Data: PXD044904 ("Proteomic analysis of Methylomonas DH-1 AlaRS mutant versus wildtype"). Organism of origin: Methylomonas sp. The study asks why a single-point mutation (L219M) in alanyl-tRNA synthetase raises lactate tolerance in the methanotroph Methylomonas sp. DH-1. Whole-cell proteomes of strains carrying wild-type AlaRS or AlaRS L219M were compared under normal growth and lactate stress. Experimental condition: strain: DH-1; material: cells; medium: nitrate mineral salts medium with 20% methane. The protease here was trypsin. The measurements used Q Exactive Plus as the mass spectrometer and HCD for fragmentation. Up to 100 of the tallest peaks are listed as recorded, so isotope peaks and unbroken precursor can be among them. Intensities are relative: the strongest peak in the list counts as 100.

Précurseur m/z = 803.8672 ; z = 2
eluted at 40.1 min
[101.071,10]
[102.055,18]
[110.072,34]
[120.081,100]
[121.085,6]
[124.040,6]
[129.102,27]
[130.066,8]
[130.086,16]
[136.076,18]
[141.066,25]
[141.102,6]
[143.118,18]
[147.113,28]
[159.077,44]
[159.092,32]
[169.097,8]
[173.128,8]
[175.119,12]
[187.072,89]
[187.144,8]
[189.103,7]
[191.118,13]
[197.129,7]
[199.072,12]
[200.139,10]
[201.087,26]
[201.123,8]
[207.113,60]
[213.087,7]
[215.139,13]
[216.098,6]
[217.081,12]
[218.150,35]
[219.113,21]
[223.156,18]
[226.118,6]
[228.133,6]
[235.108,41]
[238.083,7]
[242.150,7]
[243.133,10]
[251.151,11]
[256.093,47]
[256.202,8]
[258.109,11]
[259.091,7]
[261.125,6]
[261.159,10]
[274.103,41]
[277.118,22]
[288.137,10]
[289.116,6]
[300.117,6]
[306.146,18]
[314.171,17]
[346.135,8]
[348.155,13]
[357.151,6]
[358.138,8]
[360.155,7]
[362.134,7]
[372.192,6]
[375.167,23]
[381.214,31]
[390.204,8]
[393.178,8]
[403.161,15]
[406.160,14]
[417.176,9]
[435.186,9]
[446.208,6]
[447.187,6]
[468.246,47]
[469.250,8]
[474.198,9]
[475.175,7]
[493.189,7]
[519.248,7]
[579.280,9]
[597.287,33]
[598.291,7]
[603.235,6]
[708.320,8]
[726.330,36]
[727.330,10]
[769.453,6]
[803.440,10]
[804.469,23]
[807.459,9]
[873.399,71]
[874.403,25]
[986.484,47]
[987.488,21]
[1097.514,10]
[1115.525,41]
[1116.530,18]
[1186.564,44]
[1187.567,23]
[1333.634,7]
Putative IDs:
- GESFAELFEESYAK | 99%
Calculated mass: 1605.7199 Da; Mass error: -0.0 ppm; Matched intensity: 75%; Cleavages seen: 12 of 13; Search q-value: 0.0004; Residues whose order the peaks leave open: G1-E2
Peaks accounted for: 120.08 -> immonium F | 187.07 -> b2 | 873.40 -> y7 | 207.11 -> internal SF-CO | 468.25 -> y4 | 986.48 -> y8 | 256.09 -> b3-H2O | 159.08 -> a2 | 1186.56 -> y10 | 1115.53 -> y9 | 235.11 -> internal SF | 274.10 -> b3 | 726.33 -> y6 | 218.15 -> y2 | 597.29 -> y5 | 381.21 -> y3 | 147.11 -> y1 | 129.10 -> y1-H2O | 201.09 -> internal AE | 874.40 -> y7 M+1 | 1187.57 -> y10 M+1 | 277.12 -> internal FE | 987.49 -> y8 M+1 | 219.11 -> internal FA | 136.08 -> immonium Y | 102.06 -> immonium E | 306.15 -> internal SFA | 1116.53 -> y9 M+1 | 314.17 -> internal AEL | 130.09 -> y1-NH3 | 403.16 -> b4-H2O | 406.16 -> internal FEE | 191.12 -> internal FA-CO | 215.14 -> internal EL-CO | 348.16 -> internal FAE | 217.08 -> internal ES | 199.07 -> internal ES-H2O | 243.13 -> internal EL | 1097.51 -> y9-H2O | 727.33 -> y6 M+1 | 200.14 -> y2-H2O | 261.16 -> internal LF | 435.19 -> internal ESFA | 579.28 -> y5-H2O | 474.20 -> b5-H2O | 390.20 -> internal ELF | 201.12 -> y2-NH3 | 469.25 -> y4 M+1 | 708.32 -> y6-H2O | 598.29 -> y5 M+1 | 519.25 -> internal ELFE | 1333.63 -> y11 | 259.09 -> internal EE | 121.09 -> immonium F M+1 | 372.19 -> internal ELF-H2O | 603.24 -> b6-H2O